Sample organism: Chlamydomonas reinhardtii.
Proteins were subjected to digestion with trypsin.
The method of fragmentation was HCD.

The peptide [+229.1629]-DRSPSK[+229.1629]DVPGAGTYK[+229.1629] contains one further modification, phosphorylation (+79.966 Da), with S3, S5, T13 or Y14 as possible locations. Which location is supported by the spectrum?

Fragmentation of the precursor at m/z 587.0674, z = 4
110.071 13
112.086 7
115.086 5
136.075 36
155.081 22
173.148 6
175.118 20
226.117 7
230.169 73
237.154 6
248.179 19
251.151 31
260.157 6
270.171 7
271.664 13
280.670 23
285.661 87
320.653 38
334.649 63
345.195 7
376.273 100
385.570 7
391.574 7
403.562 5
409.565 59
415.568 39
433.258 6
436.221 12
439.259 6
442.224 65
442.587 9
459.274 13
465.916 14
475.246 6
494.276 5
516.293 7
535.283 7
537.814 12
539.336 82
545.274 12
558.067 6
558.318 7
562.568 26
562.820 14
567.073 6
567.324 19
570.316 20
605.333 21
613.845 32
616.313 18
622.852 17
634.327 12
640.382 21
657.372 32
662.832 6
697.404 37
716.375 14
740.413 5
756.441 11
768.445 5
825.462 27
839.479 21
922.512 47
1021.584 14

Take b(3)++ at 334.649 and y(12)++ at 839.479: this evidence fits S3 and not S5. The ions b(3)++ at 334.649, b(7)+++ at 442.224 and y(7)+ at 922.512 fit S3 and not T13. The observation of b(3)++ at 334.649, b(7)+++ at 442.224 and y(2)+ at 539.336 is consistent with S3 and inconsistent with Y14. The site is S3, and the peptide is written [+229.1629]-DRS[+79.9663]PSK[+229.1629]DVPGAGTYK[+229.1629].

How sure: secure
Fragment ions: 112.086 (immonium R-NH3) | 136.075 (immonium Y) | 155.081 (PG internal) | 226.117 (PGA internal) | 230.169 (tag ion) | 251.151 (b(2)++) | 270.171 (y(2)++) | 285.661 (b(3)-H3PO4++) | 334.649 (b(3)++) | 345.195 (b(1)+) | 376.273 (y(1)+) | 442.224 (b(7)+++) | 475.246 (b(8)+++) | 539.336 (y(2)+) | 562.568 (prec-H3PO4++++) | 562.820 (prec-H3PO4++++ 13C) | 570.316 (b(3)-H3PO4+) | 613.845 (b(7)-H3PO4++) | 640.382 (y(3)+) | 657.372 (PSK[+229.1629]D internal) | 662.832 (b(7)++) | 697.404 (y(4)+) | 740.413 (b(10)-H3PO4++) | 756.441 (PSK[+229.1629]DV internal) | 768.445 (y(5)+) | 825.462 (y(6)+) | 839.479 (y(12)++) | 922.512 (y(7)+) | 1021.584 (y(8)+)